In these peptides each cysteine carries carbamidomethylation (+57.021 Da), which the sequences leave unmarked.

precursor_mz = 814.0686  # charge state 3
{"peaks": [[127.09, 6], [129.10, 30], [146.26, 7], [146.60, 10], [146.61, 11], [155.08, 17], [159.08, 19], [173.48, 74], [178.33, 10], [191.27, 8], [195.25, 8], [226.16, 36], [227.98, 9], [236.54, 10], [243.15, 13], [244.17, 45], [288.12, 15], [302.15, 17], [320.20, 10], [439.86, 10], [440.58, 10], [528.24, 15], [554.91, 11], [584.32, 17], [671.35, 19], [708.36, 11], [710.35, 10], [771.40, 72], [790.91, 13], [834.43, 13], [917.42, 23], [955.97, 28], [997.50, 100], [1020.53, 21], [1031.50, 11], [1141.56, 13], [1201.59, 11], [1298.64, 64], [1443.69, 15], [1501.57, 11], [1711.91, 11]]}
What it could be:
- TGENKGWSGPKPGFPEPTNNTPK - 0.99
Mods: none
Chemical formula: C108H162N30O35
Explained intensity: 66%
Cleavages seen: 11 of 22
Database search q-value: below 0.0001
Source protein: Double-stranded RNA-binding protein Staufen homolog 2 (STAU2, Q9NUL3)
Precursor neutral mass: 2439.184 Da
Order not shown by the fragments: T1-G2, N4-K5, G6-W7, P10-K11, G13-F14, P15-E16, P17-T21, P22-K23
Identified fragments:
997.50  y9
771.40  y7
1298.64  y12
244.17  y2
226.16  y2-H2O
129.10  y1-H2O
955.97  y18++
917.42  b9
159.08  b2
302.15  internal PGF
155.08  internal GP
528.24  internal PGFPE
288.12  b3
1443.69  b14
1141.56  y21++
243.15  internal NK
834.43  y16++
790.91  y15++
1201.59  y11
127.09  internal GP-CO

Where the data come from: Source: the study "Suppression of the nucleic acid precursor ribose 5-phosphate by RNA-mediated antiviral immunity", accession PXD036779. In terms of species, the sample is from Homo sapiens. Enzyme: trypsin. Source instrument: Orbitrap Fusion.